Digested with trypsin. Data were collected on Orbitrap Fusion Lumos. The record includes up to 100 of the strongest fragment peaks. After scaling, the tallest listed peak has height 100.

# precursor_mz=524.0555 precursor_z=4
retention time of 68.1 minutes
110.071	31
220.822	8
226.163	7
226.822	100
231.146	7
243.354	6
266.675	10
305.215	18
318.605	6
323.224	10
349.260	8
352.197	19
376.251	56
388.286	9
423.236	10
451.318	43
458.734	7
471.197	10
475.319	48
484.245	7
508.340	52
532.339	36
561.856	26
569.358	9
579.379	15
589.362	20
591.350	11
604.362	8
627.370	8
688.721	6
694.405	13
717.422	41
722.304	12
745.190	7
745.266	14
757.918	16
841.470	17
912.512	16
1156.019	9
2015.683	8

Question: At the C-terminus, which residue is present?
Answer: K, lysine.

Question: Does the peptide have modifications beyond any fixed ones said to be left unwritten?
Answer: Yes. What should be reported: a TMTpro tag on the N-terminus and a TMTpro tag on K15.

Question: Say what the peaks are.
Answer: 110.071 H immonium; 226.163 y1^2+; 305.215 whole tag; 352.197 int. TLH; 376.251 b1; 423.236 int. TLHA; 451.318 y1; 471.197 int. HAFD; 475.319 b2; 508.340 y2; 532.339 b3; 579.379 y3; 589.362 b4; 591.350 b9^2+; 694.405 y4; 717.422 b5; 757.918 b12^2+; 841.470 y5; 912.512 y6

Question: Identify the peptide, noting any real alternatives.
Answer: (tmtpro)-AVGGQITLHAFDAGK(tmtpro)
Estimated probability: 99%

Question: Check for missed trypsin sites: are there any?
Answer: No.

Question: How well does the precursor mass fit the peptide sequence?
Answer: Calculated m/z 524.0554 implies an error of +0.1 ppm.

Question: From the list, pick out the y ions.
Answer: y1, y2, y3, y4, y5 and y6.

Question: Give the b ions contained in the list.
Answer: b1, b2, b3, b4, b5, b9 and b12.